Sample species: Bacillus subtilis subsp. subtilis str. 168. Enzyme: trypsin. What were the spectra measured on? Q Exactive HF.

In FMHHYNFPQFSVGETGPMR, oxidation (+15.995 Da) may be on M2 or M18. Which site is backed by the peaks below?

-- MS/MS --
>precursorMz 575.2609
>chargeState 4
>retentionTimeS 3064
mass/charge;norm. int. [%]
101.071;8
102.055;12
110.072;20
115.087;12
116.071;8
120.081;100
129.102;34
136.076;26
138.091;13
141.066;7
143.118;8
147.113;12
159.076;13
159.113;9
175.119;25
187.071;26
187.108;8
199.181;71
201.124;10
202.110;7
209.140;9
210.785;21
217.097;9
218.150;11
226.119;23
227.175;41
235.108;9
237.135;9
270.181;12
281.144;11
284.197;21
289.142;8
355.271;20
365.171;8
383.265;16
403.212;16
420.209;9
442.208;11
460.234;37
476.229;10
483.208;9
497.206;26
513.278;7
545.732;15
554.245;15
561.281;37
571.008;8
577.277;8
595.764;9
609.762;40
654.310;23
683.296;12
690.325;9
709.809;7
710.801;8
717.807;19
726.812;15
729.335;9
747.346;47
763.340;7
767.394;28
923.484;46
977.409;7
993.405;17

FM[+15.9949]HHYNFPQFSVGETGPMR, modified at M2. The modification must be on M2, not on M18, to fit y5 at 561.281, b9(2+) at 609.762 and y7 at 747.346.

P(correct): 99%
Annotated peaks:
- imm(Q), 101.071
- imm(E), 102.055
- imm(H), 110.072
- imm(F), 120.081
- imm(Y), 136.076
- internal TG-H2O, 141.066
- internal TG, 159.076
- internal SV-CO, 159.113
- y1, 175.119
- internal GE, 187.071
- internal SV, 187.108
- y3(2+), 202.110
- internal FS-H2O, 217.097
- internal PQ, 226.119
- internal FS, 235.108
- y5(2+), 281.144
- y7-H2O(2+), 365.171
- y3, 403.212
- y4, 460.234
- b7(2+), 497.206
- b8(2+), 545.732
- y5, 561.281
- precursor-NH3(4+), 571.008
- b9(2+), 609.762
- b10(2+), 683.296
- y6, 690.325
- b11-H2O(2+), 717.807
- b11(2+), 726.812
- y7-H2O, 729.335
- y7, 747.346
- b7, 993.405